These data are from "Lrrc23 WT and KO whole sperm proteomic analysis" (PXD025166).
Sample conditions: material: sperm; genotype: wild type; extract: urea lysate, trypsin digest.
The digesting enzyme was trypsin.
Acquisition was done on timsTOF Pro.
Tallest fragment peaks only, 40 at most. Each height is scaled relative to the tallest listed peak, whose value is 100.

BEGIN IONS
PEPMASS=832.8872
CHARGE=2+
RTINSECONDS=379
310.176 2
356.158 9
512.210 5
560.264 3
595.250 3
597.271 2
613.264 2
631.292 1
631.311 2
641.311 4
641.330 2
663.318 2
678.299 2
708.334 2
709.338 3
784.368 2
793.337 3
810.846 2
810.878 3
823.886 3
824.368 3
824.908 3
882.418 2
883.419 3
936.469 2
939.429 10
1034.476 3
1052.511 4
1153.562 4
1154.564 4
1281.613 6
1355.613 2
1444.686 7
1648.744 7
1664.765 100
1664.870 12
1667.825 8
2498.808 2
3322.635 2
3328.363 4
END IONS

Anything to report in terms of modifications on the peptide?
Yes. Modification list: carbamidomethylation on the N-terminus.

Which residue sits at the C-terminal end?
Lysine, written K.

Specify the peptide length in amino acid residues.
A total of 13 residues.

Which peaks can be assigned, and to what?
{"310.18": "y2 +YK", "560.26": "y4 +SY", "631.31": "y5 +A", "882.42": "y7 +NH", "939.43": "y8 +G", "1052.51": "y9 +I", "1153.56": "y10 +T", "1281.61": "y11 +Q", "641.31": "y11^2", "1444.69": "y12 +Y", "512.21": "b3 +[+57.0215]-YYQ", "613.26": "b4 +T", "1034.48": "b8", "1355.61": "b11 +ASY", "678.30": "b11^2", "595.25": "b4-18", "708.33": "b5-18", "356.16": "a2", "823.89": "parent-18^2", "824.37": "parent-17^2", "1664.77": "parent", "1154.56": "y10+i"}

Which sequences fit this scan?
1. [+57.0215]-YYQTIGNHASYYK 85%
2. other 15%

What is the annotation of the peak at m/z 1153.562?
Assignment for m/z 1153.562: y10, i.e. the last 10 residues (TIGNHASYYK), charge 1+.